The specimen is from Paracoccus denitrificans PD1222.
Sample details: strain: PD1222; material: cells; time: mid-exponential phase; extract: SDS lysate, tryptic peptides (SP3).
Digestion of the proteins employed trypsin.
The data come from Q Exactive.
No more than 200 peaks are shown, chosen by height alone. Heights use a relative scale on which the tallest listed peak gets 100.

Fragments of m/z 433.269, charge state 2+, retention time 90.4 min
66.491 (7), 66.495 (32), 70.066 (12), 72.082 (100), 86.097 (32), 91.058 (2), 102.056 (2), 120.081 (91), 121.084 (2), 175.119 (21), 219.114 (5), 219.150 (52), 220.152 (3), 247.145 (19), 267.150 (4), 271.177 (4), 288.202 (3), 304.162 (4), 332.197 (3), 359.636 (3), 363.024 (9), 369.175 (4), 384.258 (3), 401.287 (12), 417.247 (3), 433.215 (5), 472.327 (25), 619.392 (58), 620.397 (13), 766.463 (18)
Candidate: VFFAILR - 99%
Mods: none | Formula: C44H68N10O8 | Intensity explained: 84% | Cleavages seen: 6 of 6 | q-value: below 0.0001 | Protein: Transcriptional regulator, MarR family (Pden_0295, A1AYR5) | Protein's organism: Paracoccus denitrificans
Labelled peaks:
| m/z | ion |
|---|---|
| 175.119 | y1 |
| 288.202 | y2 |
| 401.287 | y3 |
| 472.327 | y4 |
| 619.392 | y5 |
| 766.463 | y6 |
| 247.145 | b2 |
| 271.177 | y2-NH3 |
| 384.258 | y3-NH3 |
| 219.150 | a2 |
| 219.114 | internal FA |
| 332.197 | internal FAI |
| 72.082 | Imm-V |
| 86.097 | Imm-L/I |
| 120.081 | Imm-F |
| 121.084 | Imm-F M+1 |
| 220.152 | a2 M+1 |
| 620.397 | y5 M+1 |